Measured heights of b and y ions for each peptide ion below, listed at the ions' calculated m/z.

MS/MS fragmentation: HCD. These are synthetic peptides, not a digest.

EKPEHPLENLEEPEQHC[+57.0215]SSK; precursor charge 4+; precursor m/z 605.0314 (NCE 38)
-----
  147.1128[58] "y1+"
  234.1448[24] "y2+"
  258.1448[18] "b2+"
  309.6368[7] "y5++"
  321.1768[26] "y3+"
  481.2075[71] "y4+"
  486.7138[78] "y8++"
  537.7643[9] "b9++"
  594.3064[8] "b10++"
  618.2664[64] "y5+"
  621.2991[19] "b5+"
  746.3250[27] "y6+"
  875.3676[25] "y7+"
  972.4203[100] "y8+"
  1101.4629[17] "y9+"
  1230.5055[7] "y10+"
-----

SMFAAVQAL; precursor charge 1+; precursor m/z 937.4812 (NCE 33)
-----
  132.1019[15] "y1+"
  203.1390[3] "y2+"
  219.0798[27] "b2+"
  331.1976[14] "y3+"
  366.1482[60] "b3+"
  430.2660[3] "y4+"
  437.1853[68] "b4+"
  508.2224[100] "b5+"
  607.2908[27] "b6+"
  735.3494[5] "b7+"
  806.3865[8] "b8+"
-----

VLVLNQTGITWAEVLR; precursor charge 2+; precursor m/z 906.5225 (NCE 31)
-----
  175.1190[15] "y1+"
  213.1598[100] "b2+"
  288.2030[15] "y2+"
  312.2282[59] "b3+"
  387.2714[13] "y3+"
  425.3122[6] "b4+"
  516.3140[13] "y4+"
  539.3552[5] "b5+"
  587.3511[22] "y5+"
  637.3486[1] "y11++"
  667.4138[4] "b6+"
  768.4614[2] "b7+"
  773.4304[27] "y6+"
  874.4781[71] "y7+"
  987.5622[19] "y8+"
  1044.5836[76] "y9+"
  1145.6313[81] "y10+"
  1273.6899[31] "y11+"
  1387.7328[47] "y12+"
  1500.8169[18] "y13+"
  1599.8854[4] "y14+"
-----

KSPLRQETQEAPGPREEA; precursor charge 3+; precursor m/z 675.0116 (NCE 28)
-----
  216.1343[15] "b2+"
  378.1878[36] "y7++"
  413.7063[5] "y8++"
  420.2403[3] "b7++"
  470.7642[2] "b8++"
  534.7935[10] "b9++"
  542.2569[1] "y10++"
  599.3148[26] "b10++"
  601.2940[3] "y5+"
  634.8333[59] "b11++"
  658.3155[8] "y6+"
  683.3597[3] "b12++"
  711.8704[3] "b13++"
  755.3682[92] "y7+"
  799.3819[2] "y14++"
  826.4053[15] "y8+"
  839.4734[3] "b7+"
  855.9239[2] "y15++"
  904.4503[100] "y16++"
  947.9663[57] "y17++"
  955.4479[9] "y9+"
  967.4899[1] "b17++"
  1184.5542[1] "y11+"
  1197.6222[2] "b10+"
  1268.6593[4] "b11+"
-----

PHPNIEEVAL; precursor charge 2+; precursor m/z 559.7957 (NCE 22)
-----
  132.1019[20] "y1+"
  203.1390[58] "y2+"
  235.1190[5] "b2+"
  302.2074[6] "y3+"
  344.6743[1] "b6++"
  409.1956[32] "b7++"
  431.2500[3] "y4+"
  446.2146[1] "b4+"
  458.7298[100] "b8++"
  494.2484[76] "b9++"
  560.2926[75] "y5+"
  673.3767[1] "y6+"
  688.3413[6] "b6+"
  817.3839[35] "b7+"
  884.4724[2] "y8+"
  916.4523[53] "b8+"
  987.4894[21] "b9+"
-----

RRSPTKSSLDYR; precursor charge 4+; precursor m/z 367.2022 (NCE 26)
-----
  157.1084[4] "b2++"
  169.5948[1] "y2++"
  175.1190[8] "y1+"
  200.6244[5] "b3++"
  227.1082[2] "y3++"
  242.8172[1] "b6+++"
  271.8279[12] "b7+++"
  283.6503[5] "y4++"
  299.6746[5] "b5++"
  300.8385[8] "b8+++"
  327.1663[1] "y5++"
  338.1823[100] "y2+"
  338.5332[6] "b9+++"
  356.1891[2] "y9+++"
  363.7221[36] "b6++"
  370.6823[1] "y6++"
  376.8755[25] "b10+++"
  407.2381[7] "b7++"
  431.2299[1] "b11+++"
  434.7298[1] "y7++"
  450.7541[11] "b8++"
  453.2092[80] "y3+"
  485.2536[1] "y8++"
  507.2962[3] "b9++"
  533.7800[2] "y9++"
  564.8096[3] "b10++"
  566.2933[11] "y4+"
  577.2960[1] "y10++"
  653.3253[5] "y5+"
  655.3466[1] "y11++"
  740.3574[3] "y6+"
  868.4523[1] "y7+"
-----

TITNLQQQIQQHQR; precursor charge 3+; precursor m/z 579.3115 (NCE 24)
-----
  175.1190[1] "y1+"
  215.1390[15] "b2+"
  220.6219[1] "y3++"
  284.6512[1] "y4++"
  303.1775[1] "y2+"
  316.1867[2] "b3+"
  348.6805[1] "y5++"
  405.2225[1] "y6++"
  430.2296[1] "b4+"
  440.2365[2] "y3+"
  469.2518[1] "y7++"
  533.2811[2] "y8++"
  543.3137[1] "b5+"
  568.2950[2] "y4+"
  597.3104[7] "y9++"
  653.8524[7] "y10++"
  671.3723[1] "b6+"
  696.3536[3] "y5+"
  710.8738[11] "y11++"
  717.3784[1] "b12++"
  761.3976[100] "y12++"
  781.4077[1] "b13++"
  809.4377[1] "y6+"
  817.9397[1] "y13++"
  927.4894[1] "b8+"
  937.4962[1] "y7+"
  1065.5548[1] "y8+"
  1193.6134[1] "y9+"
  1306.6975[1] "y10+"
-----

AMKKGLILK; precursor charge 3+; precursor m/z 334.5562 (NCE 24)
-----
  147.1128[43] "y1+"
  187.1441[5] "y3++"
  203.0849[13] "b2+"
  260.1969[24] "y2+"
  336.2444[5] "y6++"
  371.7358[13] "b7++"
  373.2809[18] "y3+"
  400.2918[72] "y7++"
  465.8121[100] "y8++"
  543.3865[22] "y5+"
  671.4814[34] "y6+"
  742.4644[7] "b7+"
-----

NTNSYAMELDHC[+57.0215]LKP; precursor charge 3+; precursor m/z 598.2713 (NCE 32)
-----
  116.0706[100] "y1+"
  216.0979[73] "b2+"
  244.1656[29] "y2+"
  327.6732[4] "y5++"
  330.1408[2] "b3+"
  357.2496[2] "y3+"
  385.1867[2] "y6++"
  417.1729[9] "b4+"
  441.7287[4] "y7++"
  506.2500[9] "y8++"
  517.2803[14] "y4+"
  571.7703[27] "y9++"
  607.2888[56] "y10++"
  651.2733[2] "b6+"
  688.8205[27] "y11++"
  732.3365[42] "y12++"
  769.3661[21] "y6+"
  789.3580[29] "y13++"
  839.8818[6] "y14++"
  882.4502[18] "y7+"
  1011.4928[22] "y8+"
  1142.5333[20] "y9+"
  1213.5704[19] "y10+"
  1376.6337[4] "y11+"
  1463.6658[2] "y12+"
-----

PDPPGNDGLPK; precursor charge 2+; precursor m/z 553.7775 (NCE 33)
-----
  147.1128[8] "y1+"
  213.0870[21] "b2+"
  244.1656[19] "y2+"
  310.1397[2] "b3+"
  399.2112[16] "y8++"
  407.1925[1] "b4+"
  414.2711[5] "y4+"
  447.7376[100] "y9++"
  505.2511[1] "y10++"
  643.3409[2] "y6+"
  700.3624[11] "y7+"
  797.4152[22] "y8+"
  863.3893[2] "b9+"
  894.4680[20] "y9+"
  1009.4949[2] "y10+"
-----